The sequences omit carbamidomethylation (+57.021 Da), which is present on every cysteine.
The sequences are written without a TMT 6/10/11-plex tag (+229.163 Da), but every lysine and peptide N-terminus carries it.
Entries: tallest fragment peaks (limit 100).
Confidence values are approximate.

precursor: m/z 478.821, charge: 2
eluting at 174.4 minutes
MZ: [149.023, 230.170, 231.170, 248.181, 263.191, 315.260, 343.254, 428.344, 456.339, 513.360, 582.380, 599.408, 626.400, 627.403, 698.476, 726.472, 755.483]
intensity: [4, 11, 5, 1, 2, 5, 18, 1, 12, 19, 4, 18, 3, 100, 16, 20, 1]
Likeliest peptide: LLGNVLV
Conf.: 0.95
PTMs: only the fixed ones
Chemical formula: C42[13C]4H82N9[15N]O11
Intensity explained: 94%
Bonds covered: 5 of 6
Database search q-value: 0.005
Neutral mass: 955.627 Da
Cleavage: one end was not made by the enzyme
Residues whose order the peaks leave open: L6-V7
Fragment matches: {"cleaved tag": 230.17, "y2": 231.17, "a1": 315.26, "b1": 343.25, "a2": 428.34, "b2": 456.34, "b3": 513.36, "a4": 599.41, "b4": 627.40, "a5": 698.48, "b5": 726.47}

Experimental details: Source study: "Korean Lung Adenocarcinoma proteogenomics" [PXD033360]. Species: Homo sapiens. Sample conditions: material: lung tissue; clinical group: never-smoker lung adenocarcinoma without EGFR or ALK alteration; extract: tryptic peptides, high-pH reversed-phase fraction, global proteome; fraction: 6. The protease used was trypsin. For these measurements the instrument was Q Exactive and fragmentation was done by HCD.